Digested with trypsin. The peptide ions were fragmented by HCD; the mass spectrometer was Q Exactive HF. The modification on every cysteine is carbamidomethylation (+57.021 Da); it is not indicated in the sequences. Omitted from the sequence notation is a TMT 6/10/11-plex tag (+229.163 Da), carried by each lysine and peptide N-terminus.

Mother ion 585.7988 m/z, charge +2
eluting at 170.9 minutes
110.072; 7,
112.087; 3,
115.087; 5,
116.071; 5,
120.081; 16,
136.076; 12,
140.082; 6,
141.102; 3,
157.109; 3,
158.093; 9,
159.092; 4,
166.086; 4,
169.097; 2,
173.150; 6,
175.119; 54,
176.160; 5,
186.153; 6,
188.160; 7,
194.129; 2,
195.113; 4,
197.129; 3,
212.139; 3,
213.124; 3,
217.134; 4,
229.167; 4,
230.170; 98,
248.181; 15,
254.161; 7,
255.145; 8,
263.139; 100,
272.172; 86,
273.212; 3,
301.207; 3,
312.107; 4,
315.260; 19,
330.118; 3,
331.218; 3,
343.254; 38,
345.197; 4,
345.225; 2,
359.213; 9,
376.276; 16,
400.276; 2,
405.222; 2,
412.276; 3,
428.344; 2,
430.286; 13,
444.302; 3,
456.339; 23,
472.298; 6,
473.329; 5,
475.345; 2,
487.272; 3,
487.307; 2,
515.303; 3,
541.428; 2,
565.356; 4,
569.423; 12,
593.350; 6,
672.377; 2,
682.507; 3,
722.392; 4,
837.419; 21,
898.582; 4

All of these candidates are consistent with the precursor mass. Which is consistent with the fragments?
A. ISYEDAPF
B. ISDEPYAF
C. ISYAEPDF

The answer is A, ISYEDAPF. How many b and y ions does each candidate match? 7 for A, 3 for B and 4 for C.

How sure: high
Peak labels:
- 166.086: y1 +F
- 263.139: y2 +P
- 343.254: b1 +I
- 430.286: b2 +S
- 593.350: b3 +Y
- 722.392: b4 +E
- 837.419: b5 +D
- 412.276: b2-H2O
- 315.260: a1
- 565.356: a3
- 120.081: immonium F
- 136.076: immonium Y
- 230.170: cleaved tag